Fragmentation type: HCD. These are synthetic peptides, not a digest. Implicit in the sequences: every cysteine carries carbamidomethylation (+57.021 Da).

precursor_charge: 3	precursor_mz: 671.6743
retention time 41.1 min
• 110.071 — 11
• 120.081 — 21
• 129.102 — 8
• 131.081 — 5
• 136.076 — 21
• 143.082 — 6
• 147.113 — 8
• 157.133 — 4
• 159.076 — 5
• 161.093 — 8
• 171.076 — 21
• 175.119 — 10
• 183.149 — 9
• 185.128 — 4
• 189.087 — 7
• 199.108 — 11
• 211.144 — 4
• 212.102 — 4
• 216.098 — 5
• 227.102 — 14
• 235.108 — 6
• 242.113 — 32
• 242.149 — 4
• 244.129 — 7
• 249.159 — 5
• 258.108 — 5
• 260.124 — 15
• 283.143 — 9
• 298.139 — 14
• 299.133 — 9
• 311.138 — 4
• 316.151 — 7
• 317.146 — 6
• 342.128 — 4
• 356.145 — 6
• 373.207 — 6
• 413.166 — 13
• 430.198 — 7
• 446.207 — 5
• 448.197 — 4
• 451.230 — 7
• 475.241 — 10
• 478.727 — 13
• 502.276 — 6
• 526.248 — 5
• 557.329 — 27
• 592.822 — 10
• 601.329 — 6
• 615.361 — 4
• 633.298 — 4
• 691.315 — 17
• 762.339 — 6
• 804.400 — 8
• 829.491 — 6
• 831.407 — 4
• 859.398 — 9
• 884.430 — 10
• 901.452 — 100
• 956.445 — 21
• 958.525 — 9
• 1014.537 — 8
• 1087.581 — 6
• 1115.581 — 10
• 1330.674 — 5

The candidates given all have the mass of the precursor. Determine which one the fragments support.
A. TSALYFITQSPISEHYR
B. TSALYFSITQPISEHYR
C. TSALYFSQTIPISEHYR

Answer C: TSALYFSQTIPISEHYR.

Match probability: 99%
Annotation:
901.452 → y7
242.113 → b3-H2O
120.081 → imm(F)
171.076 → b2-H2O
136.076 → imm(Y)
691.315 → y5
260.124 → b3
110.071 → imm(H)
884.430 → y7-NH3
1115.581 → y9
475.241 → y3
175.119 → y1
299.133 → int SQT-H2O
183.149 → int IP-CO
283.143 → int YF-CO
1014.537 → y8
804.400 → y6
161.093 → a2
451.230 → y7^2+
189.087 → b2
235.108 → int FS
317.146 → int SQT
373.207 → b4
131.081 → int SA-CO
159.076 → int SA
216.098 → int SQ
1330.674 → y11
157.133 → int AL-CO
311.138 → int YF
185.128 → int AL
211.144 → int IP